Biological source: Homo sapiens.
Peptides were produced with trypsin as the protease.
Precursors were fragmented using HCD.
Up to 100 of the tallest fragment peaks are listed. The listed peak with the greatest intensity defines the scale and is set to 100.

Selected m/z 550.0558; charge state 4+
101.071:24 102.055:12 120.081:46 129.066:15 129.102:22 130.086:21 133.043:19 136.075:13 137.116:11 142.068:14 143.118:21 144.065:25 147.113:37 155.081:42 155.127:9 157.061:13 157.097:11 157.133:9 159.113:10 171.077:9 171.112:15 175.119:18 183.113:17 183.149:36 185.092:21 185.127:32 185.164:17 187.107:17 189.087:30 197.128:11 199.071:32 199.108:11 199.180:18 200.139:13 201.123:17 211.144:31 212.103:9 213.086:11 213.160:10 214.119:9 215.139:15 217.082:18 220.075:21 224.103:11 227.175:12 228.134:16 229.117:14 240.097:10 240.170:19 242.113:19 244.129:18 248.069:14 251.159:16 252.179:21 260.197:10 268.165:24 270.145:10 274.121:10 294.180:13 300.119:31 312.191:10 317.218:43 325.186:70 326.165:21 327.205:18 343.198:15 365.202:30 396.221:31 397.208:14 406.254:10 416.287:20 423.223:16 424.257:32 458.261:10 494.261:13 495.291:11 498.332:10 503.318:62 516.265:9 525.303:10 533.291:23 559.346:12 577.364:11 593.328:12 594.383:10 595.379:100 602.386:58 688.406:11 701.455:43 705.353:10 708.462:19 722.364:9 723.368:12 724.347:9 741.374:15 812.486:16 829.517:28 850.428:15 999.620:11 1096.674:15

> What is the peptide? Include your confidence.
DTTPLNVLC(+57.02)SPGIQVVSVGIK
Posterior probability: 99%

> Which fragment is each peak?
101.071,immonium Q
129.102,y1-18
130.086,y1-17
133.043,immonium C(cam)
147.113,y1
159.113,y3^2+
189.087,a2
199.071,b2-18
217.082,b2
224.103,int(SPG-18)
242.113,int(SPG)
244.129,int(SVG)
260.197,y2
268.165,int(PGI)
294.180,int(TPL-18)
300.119,b3-18
312.191,int(TPL)
317.218,y3
325.186,int(PLN)
327.205,int(LNV)
343.198,int(VSVG)
396.221,int(PGIQ)
406.254,y8-18^2+
416.287,y4
424.257,int(PLNV)
495.291,int(PGIQV)
503.318,y5
602.386,y6
701.455,y7
723.368,b7-18
724.347,b7-17
741.374,b7
812.486,y8-17
829.517,y8
999.620,y10
1096.674,y11

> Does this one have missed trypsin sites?
Missed sites: 0.